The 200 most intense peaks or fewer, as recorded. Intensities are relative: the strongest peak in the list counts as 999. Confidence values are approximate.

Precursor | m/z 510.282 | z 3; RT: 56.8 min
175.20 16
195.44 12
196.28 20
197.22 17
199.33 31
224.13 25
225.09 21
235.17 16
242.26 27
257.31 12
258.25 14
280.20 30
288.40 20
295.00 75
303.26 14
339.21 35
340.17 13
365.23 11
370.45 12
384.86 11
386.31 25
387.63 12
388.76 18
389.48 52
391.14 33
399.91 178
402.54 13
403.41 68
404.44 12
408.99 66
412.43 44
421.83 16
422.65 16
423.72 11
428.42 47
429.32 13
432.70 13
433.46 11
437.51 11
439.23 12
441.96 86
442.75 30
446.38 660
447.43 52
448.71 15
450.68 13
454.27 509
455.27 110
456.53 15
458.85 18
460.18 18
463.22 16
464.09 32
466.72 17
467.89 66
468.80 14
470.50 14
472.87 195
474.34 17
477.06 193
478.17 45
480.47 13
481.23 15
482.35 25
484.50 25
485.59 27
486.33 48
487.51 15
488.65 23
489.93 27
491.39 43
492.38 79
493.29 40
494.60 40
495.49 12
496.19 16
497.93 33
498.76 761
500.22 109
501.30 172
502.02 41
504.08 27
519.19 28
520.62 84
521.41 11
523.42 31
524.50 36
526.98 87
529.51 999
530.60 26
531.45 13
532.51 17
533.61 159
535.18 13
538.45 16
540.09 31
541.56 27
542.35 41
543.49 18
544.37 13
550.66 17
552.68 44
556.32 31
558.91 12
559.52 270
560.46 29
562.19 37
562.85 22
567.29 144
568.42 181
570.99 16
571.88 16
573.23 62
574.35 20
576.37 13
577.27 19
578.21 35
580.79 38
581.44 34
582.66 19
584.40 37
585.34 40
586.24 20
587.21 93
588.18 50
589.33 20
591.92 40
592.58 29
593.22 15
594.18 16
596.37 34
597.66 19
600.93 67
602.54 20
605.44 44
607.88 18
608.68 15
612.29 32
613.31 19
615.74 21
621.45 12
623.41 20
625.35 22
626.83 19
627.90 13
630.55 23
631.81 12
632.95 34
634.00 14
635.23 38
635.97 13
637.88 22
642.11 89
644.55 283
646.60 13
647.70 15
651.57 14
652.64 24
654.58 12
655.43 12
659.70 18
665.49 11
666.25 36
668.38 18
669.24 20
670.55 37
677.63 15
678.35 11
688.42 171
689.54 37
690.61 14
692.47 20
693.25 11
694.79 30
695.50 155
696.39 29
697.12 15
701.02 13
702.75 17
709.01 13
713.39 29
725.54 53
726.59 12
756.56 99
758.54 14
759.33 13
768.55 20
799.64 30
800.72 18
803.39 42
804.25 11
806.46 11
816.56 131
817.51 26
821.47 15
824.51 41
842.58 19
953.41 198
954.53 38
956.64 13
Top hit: QLDDLKQELGTLR
Assignment confidence: confident, 99%
PTMs: none; Chemical formula: C65H113N19O23; Calculated mass: 1527.8257 Da; Intensity explained: 46%; Cleavages seen: 10 of 12; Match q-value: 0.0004; Measured neutral mass: 1527.824 Da; Stretches of unproven order: Q1-L2, L12-R13
Ions assigned:
- 242.26: b2
- 288.40: y2
- 389.48: y3
- 399.91: y7-H2O 2+
- 446.38: y4
- 447.43: y4 13C
- 454.27: b4-H2O
- 472.87: y8 2+
- 477.06: b8-H2O 2+
- 520.62: y9-H2O 2+
- 529.51: y9 2+
- 533.61: b9-H2O 2+
- 559.52: y5
- 560.46: y5 13C
- 567.29: b5-H2O
- 568.42: b5-NH3
- 585.34: b5
- 586.24: b5 13C
- 587.21: y10 2+
- 644.55: y11 2+
- 688.42: y6
- 689.54: y6 13C
- 695.50: b6-H2O
- 696.39: b6-H2O 13C
- 713.39: b6
- 816.56: y7
- 817.51: y7 13C

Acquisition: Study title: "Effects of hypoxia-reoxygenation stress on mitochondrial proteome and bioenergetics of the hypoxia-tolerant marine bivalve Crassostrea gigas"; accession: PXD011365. The biological material was derived from Magallana gigas. Conditions of this sample: material: gill mitochondria. Digest: trypsin. MS2 fragmentation method: CID. Fragment tolerance: 0.5 m/z.